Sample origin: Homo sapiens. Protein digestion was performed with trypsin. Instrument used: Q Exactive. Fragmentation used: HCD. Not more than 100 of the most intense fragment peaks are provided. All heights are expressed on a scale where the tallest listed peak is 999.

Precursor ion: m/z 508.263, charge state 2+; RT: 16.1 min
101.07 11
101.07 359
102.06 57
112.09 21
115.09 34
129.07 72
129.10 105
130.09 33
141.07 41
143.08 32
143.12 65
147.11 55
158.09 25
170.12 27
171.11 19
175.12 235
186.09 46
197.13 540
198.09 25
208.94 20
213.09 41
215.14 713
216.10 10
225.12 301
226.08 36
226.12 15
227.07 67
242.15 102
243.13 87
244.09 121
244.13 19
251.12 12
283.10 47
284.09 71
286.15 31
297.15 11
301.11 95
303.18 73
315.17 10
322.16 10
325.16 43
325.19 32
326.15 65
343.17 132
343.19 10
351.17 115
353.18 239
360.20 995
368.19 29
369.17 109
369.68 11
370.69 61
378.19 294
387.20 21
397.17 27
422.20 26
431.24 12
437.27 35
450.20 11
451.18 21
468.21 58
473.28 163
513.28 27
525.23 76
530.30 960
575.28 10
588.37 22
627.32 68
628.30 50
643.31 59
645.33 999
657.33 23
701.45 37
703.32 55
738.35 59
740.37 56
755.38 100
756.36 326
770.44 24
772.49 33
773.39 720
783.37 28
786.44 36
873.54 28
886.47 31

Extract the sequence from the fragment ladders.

Precursor (2+) at m/z 508.263: neutral mass 1014.511 Da.

From a start of water plus a proton (19.018), the y ions read from the C-terminal end:
y1 175.12: +156.10 = R
y2 303.18: +128.06 = Q
y3 360.20: +57.02 = G
y4 473.28: +113.08 = L/I
y5 530.30: +57.02 = G
y6 645.33: +115.03 = D
y7 773.39: +128.06 = Q
y8 886.47: +113.08 = L/I
Last y ion to MH+: 129.05 = E

The assignment is ELQDGIGQR, and calculation gives its mass as 1014.509 Da. The masses do not tell L from I, so that choice is not read from the ladders.

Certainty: 0.99
Annotation: 175.12 y1; 303.18 y2; 360.20 y3; 473.28 y4; 530.30 y5; 645.33 y6; 773.39 y7; 387.20 y7 2+; 886.47 y8; 243.13 b2; 158.09 y1-NH3; 286.15 y2-NH3; 343.17 y3-NH3; 513.28 y5-NH3; 627.32 y6-H2O; 628.30 y6-NH3; 755.38 y7-H2O; 756.36 y7-NH3; 378.19 y7-H2O 2+; 225.12 b2-H2O; 353.18 b3-H2O; 468.21 b4-H2O; 525.23 b5-H2O; 102.06 a1; 215.14 a2; 343.19 a3; 143.12 internal GI-CO; 171.11 internal GI; 186.09 internal GQ; 216.10 internal QD-CO; 242.15 internal LQ; 244.09 internal QD; 301.11 internal QDG; 101.07 immonium Q; 112.09 immonium R-NH3
Probably mixed in: AATALKDVVK/2 at m/z 508.31, with 143.08 b2; 147.11 y1; 244.13 b3; 315.17 b4; 588.37 y5; 701.45 y6; 770.44 b8; 772.49 y7; 873.54 y8